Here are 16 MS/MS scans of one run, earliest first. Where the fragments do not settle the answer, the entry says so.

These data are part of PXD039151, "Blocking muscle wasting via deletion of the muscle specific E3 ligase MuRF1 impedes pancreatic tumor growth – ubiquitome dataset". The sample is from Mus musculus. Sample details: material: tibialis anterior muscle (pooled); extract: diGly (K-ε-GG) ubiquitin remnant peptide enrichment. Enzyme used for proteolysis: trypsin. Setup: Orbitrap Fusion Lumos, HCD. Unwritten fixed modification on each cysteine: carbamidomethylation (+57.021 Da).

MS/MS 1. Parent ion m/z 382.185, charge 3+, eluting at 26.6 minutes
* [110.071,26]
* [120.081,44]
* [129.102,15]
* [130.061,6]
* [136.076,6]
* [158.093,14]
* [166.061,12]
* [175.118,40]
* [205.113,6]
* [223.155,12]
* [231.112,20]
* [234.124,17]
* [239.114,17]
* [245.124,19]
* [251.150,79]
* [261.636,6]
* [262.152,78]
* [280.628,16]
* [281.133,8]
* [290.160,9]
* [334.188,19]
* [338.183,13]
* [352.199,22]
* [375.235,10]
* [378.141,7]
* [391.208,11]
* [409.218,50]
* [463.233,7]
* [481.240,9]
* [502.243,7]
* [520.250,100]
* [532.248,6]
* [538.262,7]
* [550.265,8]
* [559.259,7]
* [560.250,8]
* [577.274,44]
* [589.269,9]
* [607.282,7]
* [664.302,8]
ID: LHTESGE[-18.0106]FSR, 75%; else LHTES[-18.0106]GEFSR, 5%; else something unlisted, 20%
Positional isomers that this scan does not fully resolve.
Protein's organism: Mus musculus
Peak labels (best match):
520.250	y4
251.150	b2
262.152	y2
409.218	y3
577.274	y5
120.081	immonium F
175.118	y1
110.071	immonium H
352.199	b3
245.124	y2-17
334.188	b3-18
239.114	internal HT
280.628	y5-17^2
158.093	y1-17
223.155	a2
391.208	y3-18
481.240	b4
664.302	y6
560.250	y5-17
550.265	b5-18
607.282	b6-18
559.259	y5-18
502.243	y4-18
463.233	b4-18
205.113	y3^2

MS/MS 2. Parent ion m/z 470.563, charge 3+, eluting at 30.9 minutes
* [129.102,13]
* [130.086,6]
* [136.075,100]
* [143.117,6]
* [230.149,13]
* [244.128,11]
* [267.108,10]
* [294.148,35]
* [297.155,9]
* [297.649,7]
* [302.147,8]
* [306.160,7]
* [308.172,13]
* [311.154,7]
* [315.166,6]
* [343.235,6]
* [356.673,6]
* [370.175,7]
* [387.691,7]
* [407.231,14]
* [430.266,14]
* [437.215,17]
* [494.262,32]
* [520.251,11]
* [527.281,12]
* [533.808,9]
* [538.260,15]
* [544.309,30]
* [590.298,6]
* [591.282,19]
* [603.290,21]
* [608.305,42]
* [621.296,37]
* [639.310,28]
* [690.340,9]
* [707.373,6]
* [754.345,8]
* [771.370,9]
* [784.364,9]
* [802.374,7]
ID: GIHETTYNSIM[+15.9949]K, 99%
Modified residues: oxidation on M11
Formula: C60H96N16O21S
Theoretical neutral mass: 1408.6657 Da
Explained intensity: 84%
Cleavage: one end was not made by the enzyme
Peak labels:
136.075	immonium Y
608.305	y5
621.296	b6-18
294.148	y2
494.262	y4
544.309	y5-64
639.310	b6
591.282	y5-17
437.215	b4
538.260	b5
430.266	y4-64
407.231	y3
230.149	y2-64
308.172	b3
129.102	y1-18
520.251	b5-18
267.108	internal HE
784.364	b7-18
771.370	y6
297.155	internal NSI-18
754.345	y6-17
311.154	b6-18^2
802.374	b7
143.117	a2
130.086	y1-17
707.373	y6-64
590.298	y5-18
315.166	internal NSI
343.235	y3-64

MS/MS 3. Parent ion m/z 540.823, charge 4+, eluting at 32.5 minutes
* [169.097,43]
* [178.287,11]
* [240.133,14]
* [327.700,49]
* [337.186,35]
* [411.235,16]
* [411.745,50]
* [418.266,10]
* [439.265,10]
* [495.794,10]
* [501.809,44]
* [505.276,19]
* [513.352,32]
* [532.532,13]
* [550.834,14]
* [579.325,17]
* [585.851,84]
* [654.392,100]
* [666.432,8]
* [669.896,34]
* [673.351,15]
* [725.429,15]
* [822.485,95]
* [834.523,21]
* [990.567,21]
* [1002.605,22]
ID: VKKPAAAPAPAPAPAPAPAK[+114.0429]PK, 85%; else something unlisted, 15%
Modified residues: a diglycine remnant of ubiquitin on K20
Formula: C100H166N28O25
Theoretical neutral mass: 2159.2579 Da
Explained intensity: 87%
Protein's organism: Mus musculus
Cleavage: one end was not made by the enzyme
Peak labels:
654.392	y5
822.485	y7
585.851	b13^2
411.745	y7^2
327.700	y5^2
501.809	b11^2
169.097	internal PA
337.186	internal APAP
669.896	b15^2
1002.605	b11
834.523	b9
990.567	y9
505.276	internal PAPAPA
579.325	internal PAPAK[+114.0429]
411.235	internal PAK[+114.0429]
725.429	y6
240.133	internal PAA
495.794	y9^2
666.432	b7

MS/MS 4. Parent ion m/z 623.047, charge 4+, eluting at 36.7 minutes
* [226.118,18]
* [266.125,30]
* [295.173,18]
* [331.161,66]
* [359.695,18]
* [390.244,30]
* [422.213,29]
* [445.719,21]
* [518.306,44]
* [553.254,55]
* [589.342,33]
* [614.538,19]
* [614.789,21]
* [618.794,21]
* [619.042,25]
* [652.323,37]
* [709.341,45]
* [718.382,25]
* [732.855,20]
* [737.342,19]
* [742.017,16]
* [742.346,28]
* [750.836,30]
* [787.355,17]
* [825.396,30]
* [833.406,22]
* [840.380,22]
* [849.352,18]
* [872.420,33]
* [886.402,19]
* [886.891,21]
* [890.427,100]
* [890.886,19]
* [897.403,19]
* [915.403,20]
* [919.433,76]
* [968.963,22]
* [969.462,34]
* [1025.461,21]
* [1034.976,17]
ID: HQGVMVGMGQKD[-18.0106]SYVGDEAQSKR, 55%; else HQGVMVGMGQKDS[-18.0106]YVGDEAQSKR, 30%
Positional isomers that this scan does not fully resolve.
Peak labels (best match):
890.427	y8
919.433	y17^2
553.254	b5
709.341	b7
518.306	y4
652.323	b6
969.462	y18^2 13C
872.420	y8-18
589.342	y5
266.125	b2
390.244	y3
750.836	b14^2
825.396	y15^2
422.213	b4
742.346	y21^3 13C
718.382	y6
619.042	precursor-17^4 13C
833.406	y7
840.380	b8
968.963	y18^2
445.719	y8^2
618.794	precursor-17^4
1025.461	b10
732.855	y13^2
886.402	b17^2
897.403	b9
226.118	internal KD[-18.0106]
359.695	y6^2
295.173	y5^2
742.017	y21^3

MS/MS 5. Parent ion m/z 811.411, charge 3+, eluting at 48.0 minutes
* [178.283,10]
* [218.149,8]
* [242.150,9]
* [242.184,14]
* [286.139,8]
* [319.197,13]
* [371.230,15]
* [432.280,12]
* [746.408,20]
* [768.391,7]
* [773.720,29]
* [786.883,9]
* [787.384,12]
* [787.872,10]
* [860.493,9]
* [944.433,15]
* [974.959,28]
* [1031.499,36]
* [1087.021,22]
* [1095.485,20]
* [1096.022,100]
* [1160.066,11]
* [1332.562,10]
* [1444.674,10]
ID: no confident match

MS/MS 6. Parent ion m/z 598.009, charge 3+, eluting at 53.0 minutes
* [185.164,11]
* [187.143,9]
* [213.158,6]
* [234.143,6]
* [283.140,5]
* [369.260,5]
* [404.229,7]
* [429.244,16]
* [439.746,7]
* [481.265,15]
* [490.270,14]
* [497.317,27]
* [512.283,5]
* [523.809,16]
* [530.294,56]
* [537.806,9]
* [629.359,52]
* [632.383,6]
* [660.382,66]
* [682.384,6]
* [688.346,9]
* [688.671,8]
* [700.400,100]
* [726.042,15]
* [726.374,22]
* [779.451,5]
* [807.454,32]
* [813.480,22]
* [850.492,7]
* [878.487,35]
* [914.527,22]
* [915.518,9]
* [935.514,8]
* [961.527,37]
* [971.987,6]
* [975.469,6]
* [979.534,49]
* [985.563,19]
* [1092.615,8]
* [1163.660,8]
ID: RVIQYFATIAVTGD[-18.0106]KK, 70%; else RVIQYFATIAVT[-18.0106]GDKK, 10%; else something unlisted, 20%
Positional isomers that this scan does not fully resolve.
Peak labels (best match):
700.400	y7
660.382	b5
530.294	y5
629.359	y6
979.534	b8
961.527	b8-18
878.487	b7
807.454	b6
497.317	b4
813.480	y8
914.527	y9
985.563	y10
429.244	y4
481.265	b8-18^2
490.270	b8^2
185.164	internal VI-28
537.806	b9-18^2
1163.660	b10
1092.615	b9
850.492	a7
439.746	b7^2
404.229	b6^2
632.383	a5
213.158	internal VI
682.384	b12^2
512.283	y5-18
283.140	internal GD[-18.0106]K
779.451	a6
369.260	b3

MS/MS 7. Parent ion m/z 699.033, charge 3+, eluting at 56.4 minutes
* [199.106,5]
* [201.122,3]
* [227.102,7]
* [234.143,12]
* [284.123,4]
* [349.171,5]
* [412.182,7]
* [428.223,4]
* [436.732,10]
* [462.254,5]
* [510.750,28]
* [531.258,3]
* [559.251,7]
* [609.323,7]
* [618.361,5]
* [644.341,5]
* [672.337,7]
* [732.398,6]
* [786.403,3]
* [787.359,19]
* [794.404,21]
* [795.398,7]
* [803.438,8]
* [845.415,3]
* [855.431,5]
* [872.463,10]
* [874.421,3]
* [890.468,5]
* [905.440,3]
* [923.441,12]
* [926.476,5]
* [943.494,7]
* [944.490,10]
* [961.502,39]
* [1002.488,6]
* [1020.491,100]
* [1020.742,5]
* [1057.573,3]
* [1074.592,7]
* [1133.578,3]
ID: YK[+114.0429]VLNASAIPEGQFIDSK selected as M+1, 99%
Modified residues: a diglycine remnant of ubiquitin on K2
Formula: C94H148N24O30
Theoretical neutral mass: 2093.0793 Da
Explained intensity: 86%
Peak labels:
1020.491	y9
961.502	b8
510.750	y9^2
794.404	y7
923.441	y8
234.143	y2
872.463	b7-18
436.732	b7-18^2
944.490	b8-17
803.438	b6
795.398	y15^2
943.494	b8-18
559.251	internal PEGQF
1074.592	b9
227.102	internal PE
609.323	y5
412.182	internal PEGQ
1002.488	y9-18
732.398	b5
618.361	b4
462.254	y4
349.171	y3
199.106	internal PE-28
644.341	y17^3
890.468	b7
284.123	internal PEG
905.440	y8-18
786.403	b6-17
1133.578	y10
1057.573	b9-17

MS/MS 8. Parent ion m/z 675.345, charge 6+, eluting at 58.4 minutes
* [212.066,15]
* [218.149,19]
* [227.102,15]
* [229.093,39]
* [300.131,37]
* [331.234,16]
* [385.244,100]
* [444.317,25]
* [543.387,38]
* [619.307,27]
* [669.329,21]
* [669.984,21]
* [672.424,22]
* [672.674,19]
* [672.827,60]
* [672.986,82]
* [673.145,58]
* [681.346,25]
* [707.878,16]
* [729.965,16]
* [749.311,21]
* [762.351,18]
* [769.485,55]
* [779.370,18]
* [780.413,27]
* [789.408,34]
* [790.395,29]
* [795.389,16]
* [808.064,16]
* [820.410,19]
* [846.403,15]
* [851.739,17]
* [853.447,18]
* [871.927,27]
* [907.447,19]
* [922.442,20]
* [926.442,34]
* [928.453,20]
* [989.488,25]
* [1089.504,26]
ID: NNAITMNHHLYTEAWNKDKTTVHIMPDTPEVILAK selected as M+1, 85%; else something unlisted, 15%
Modified residues: none
Formula: C179H281N49O54S2
Theoretical neutral mass: 4045.0190 Da
Explained intensity: 34%
Protein's organism: Mus musculus
Peak labels:
385.244	y7^2
769.485	y7
229.093	b2
543.387	y5
300.131	b3
444.317	y4
672.424	y6
218.149	y2
907.447	b23^3
331.234	y3
212.066	b2-17

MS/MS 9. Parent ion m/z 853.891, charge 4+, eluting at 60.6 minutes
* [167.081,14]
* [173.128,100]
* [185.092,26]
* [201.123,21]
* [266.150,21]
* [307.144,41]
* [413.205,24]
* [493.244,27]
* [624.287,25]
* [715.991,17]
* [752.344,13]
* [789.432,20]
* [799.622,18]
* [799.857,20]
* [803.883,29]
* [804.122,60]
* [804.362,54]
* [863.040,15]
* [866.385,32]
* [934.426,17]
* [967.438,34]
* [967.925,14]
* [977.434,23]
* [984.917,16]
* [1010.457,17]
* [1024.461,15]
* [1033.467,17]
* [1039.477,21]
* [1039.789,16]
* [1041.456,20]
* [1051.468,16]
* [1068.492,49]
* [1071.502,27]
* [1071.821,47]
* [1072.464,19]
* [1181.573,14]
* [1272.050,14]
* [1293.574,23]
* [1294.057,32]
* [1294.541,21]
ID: SLPSVETLGCTSVICSDKTGTLTTNQMSVCK with a calcium ion in place of two protons (+37.947 Da) (unlocalised), 40%; else something unlisted, 60%
Peak labels:
173.128	a2
1068.492	y9
307.144	y2
967.438	y8
866.385	y7
493.244	y4
185.092	internal PS
624.287	y5
413.205	internal PSVE
1293.574	y23^2
201.123	b2
1041.456	y18^2
984.917	y17^2
1051.468	y9-17
1181.573	y10
167.081	internal PS-18
752.344	y6

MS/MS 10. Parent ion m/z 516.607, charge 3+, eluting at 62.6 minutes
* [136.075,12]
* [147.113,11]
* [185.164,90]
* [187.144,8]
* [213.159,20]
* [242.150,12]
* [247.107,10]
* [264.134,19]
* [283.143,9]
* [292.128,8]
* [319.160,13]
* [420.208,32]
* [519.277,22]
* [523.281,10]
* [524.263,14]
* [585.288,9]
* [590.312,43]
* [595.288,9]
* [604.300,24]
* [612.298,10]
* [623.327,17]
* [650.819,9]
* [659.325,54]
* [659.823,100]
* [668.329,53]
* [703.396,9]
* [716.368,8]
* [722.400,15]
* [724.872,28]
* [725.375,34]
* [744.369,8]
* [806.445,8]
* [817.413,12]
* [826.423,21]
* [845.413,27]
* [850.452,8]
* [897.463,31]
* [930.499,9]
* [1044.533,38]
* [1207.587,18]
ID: not identified

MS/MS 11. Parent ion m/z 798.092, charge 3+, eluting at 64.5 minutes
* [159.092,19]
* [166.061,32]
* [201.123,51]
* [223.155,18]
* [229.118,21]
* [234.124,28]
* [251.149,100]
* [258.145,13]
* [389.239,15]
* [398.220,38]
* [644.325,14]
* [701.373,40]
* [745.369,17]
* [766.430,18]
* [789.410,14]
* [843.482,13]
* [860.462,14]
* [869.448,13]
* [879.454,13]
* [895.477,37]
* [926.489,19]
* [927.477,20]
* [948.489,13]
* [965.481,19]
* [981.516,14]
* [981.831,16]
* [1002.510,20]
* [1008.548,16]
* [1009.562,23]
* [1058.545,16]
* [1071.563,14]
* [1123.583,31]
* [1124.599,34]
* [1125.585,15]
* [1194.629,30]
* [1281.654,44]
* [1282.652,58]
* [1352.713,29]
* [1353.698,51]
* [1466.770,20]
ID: IHFGATGK[+114.0429]LASADIETYLLEK selected as M+1, 99%
Modified residues: a diglycine remnant of ubiquitin on K8
Formula: C108H171N27O34
Theoretical neutral mass: 2390.2482 Da
Explained intensity: 54%
Peak labels:
251.149	b2
1282.652	y11 13C
201.123	internal DI-28
1281.654	y11
398.220	b3
895.477	y7
1123.583	y9
1194.629	y10
1352.713	y12
229.118	internal DI
926.489	b8
766.430	y6
223.155	a2
1008.548	y8
1058.545	b19^2
389.239	y3
258.145	y2-18

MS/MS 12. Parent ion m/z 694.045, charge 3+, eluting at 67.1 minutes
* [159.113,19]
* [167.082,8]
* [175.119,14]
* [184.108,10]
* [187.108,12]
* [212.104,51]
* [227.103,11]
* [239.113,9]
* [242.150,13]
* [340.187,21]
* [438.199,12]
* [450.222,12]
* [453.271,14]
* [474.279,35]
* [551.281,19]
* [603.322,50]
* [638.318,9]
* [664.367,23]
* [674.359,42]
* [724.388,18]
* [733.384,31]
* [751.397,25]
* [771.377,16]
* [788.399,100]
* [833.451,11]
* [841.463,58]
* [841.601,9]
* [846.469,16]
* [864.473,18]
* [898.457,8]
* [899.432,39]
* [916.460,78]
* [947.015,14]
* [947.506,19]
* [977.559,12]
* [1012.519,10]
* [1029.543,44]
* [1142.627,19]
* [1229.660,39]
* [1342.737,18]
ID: VSPNPELLSLLQNAEGK[+114.0429]R selected as M+1, 98%
Modified residues: a diglycine remnant of ubiquitin on K17
Formula: C89H151N27O30
Theoretical neutral mass: 2078.1120 Da
Explained intensity: 81%
Protein's organism: Mus musculus
Peak labels:
788.399	y6
916.460	y7
841.463	y14^2
212.104	internal PN
603.322	y4
1029.543	y8
674.359	y5
899.432	y7-17
1229.660	y10
474.279	y3
664.367	internal PNPELL
340.187	internal PEL
1142.627	y9
551.281	internal PNPEL
159.113	a2
1342.737	y11
771.377	y6-17
947.015	y16^2
175.119	y1
453.271	internal PELL
242.150	internal LQ
187.108	b2
450.222	y7-17^2
438.199	internal PNPE
227.103	internal PE
184.108	internal PN-28
1012.519	y8-17
898.457	y7-18

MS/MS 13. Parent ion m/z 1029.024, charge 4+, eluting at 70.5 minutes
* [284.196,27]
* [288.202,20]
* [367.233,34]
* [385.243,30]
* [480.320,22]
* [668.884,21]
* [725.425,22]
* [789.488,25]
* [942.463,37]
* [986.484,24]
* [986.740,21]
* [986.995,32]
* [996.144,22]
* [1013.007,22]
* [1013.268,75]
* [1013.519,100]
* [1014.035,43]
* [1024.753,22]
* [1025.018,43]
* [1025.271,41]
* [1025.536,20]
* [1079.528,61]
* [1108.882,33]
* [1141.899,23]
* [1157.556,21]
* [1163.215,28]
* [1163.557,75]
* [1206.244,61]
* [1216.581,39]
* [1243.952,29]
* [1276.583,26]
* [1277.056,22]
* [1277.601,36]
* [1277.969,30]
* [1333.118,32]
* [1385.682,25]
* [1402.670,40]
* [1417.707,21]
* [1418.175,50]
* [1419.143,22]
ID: GILTLKYPIE[+14.0157]HGIITNWDDM[+15.9949]EKIWHHTFYNELR, 30%; else something unlisted, 70%
Peak labels:
1163.557	y27^3 13C
1079.528	y8
1402.670	y10
1216.581	y9
942.463	y7
367.233	b4-18
1108.882	y26^3
385.243	b4
1163.215	y27^3
284.196	b3
789.488	b7
1024.753	precursor-17^4
725.425	b13^2
480.320	b5-18
668.884	b12^2
288.202	y2

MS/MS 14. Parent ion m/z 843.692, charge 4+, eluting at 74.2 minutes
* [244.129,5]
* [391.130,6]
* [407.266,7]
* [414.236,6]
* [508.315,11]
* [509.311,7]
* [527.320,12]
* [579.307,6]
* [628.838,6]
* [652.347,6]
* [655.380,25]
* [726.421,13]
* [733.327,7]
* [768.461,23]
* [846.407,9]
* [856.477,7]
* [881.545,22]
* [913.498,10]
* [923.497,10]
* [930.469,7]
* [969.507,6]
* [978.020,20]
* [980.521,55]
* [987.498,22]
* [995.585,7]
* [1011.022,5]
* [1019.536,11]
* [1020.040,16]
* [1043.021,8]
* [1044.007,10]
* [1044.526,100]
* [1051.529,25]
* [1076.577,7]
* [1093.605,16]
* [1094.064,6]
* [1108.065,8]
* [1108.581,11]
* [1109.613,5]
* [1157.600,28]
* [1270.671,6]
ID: VADKIQLINNM[+31.9898]LDKVNEMIIGGGM[+15.9949]AFTFLK, 55%; else VADKIQLINNMLDKVNEM[+31.9898]IIGGGM[+15.9949]AFTFLK, 25%; else something unlisted, 20%
Positional isomers that this scan does not fully resolve.
Protein's organism: Mus musculus
Peak labels (best match):
1044.526	y10
980.521	y10-64
1157.600	y11
655.380	b6
1051.529	b18^2
768.461	b7
881.545	b8
987.498	y9
1093.605	y11-64
726.421	y6
527.320	b5
508.315	y4
923.497	y9-64
1043.021	b18-17^2
1108.065	b19^2
995.585	b9
509.311	b5-18
930.469	y8
407.266	y3
1270.671	y12
579.307	y11^2
414.236	b4
244.129	internal DK
1109.613	b10

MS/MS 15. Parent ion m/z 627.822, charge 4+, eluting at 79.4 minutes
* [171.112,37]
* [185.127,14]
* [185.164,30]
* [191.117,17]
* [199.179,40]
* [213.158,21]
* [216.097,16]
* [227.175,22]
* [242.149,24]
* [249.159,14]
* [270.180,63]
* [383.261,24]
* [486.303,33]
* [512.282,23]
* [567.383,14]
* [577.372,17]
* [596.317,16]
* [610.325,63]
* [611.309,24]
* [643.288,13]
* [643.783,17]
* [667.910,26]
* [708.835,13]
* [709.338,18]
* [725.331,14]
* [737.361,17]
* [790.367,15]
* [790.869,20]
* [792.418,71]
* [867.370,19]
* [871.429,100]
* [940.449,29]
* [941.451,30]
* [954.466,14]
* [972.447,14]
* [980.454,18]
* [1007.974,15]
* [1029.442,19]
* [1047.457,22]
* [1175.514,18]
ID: GLVLIAFSQYLQQCP[+15.9949]FDEHVK, 35%; else something unlisted, 65%
Peak labels:
270.180	b3
171.112	b2
383.261	b4
512.282	y4
1047.457	y8
790.869	y12^2 13C
1029.442	y8-18
1175.514	y9
709.338	y17^3
643.783	y10-17^2
790.367	y12^2
567.383	b6
643.288	y10-18^2
708.835	y11^2

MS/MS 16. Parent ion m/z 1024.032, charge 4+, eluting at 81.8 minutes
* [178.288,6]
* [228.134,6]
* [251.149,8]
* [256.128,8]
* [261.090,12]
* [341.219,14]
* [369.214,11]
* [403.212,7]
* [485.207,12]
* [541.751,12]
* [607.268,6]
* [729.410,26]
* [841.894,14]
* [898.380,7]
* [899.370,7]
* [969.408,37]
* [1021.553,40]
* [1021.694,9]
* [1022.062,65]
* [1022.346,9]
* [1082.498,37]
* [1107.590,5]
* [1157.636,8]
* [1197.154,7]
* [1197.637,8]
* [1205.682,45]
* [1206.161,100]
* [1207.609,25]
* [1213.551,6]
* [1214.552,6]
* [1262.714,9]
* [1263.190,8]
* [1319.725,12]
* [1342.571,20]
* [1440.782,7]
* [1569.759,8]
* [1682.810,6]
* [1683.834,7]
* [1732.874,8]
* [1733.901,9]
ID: HLEGMSDQAIMELNLPTGIPIVYELDQ[+0.9840]NLKPTKPMR, 40%; else HLEGMSDQAIMELNLPTGIPIVYELDQN[+0.9840]LKPTKPMR, 40%; else something unlisted, 20%
Positional isomers that this scan does not fully resolve.
Peak labels (best match):
1206.161	y21^2
1022.062	y17^2
1082.498	b10
969.408	b9
729.410	y6
1342.571	b12
841.894	b15^2
341.219	internal LNL
1319.725	y23^2
541.751	b10^2
261.090	internal ME
485.207	b9^2
369.214	internal LPTG
1733.901	y14
1262.714	y22^2
256.128	internal PTG
1157.636	y20^2
251.149	b2
1197.637	y21-17^2
898.380	b8
403.212	y3
1440.782	y25^2
1197.154	y21-18^2
1214.552	b11 13C
1682.810	b15
228.134	internal LN
607.268	b11^2
1213.551	b11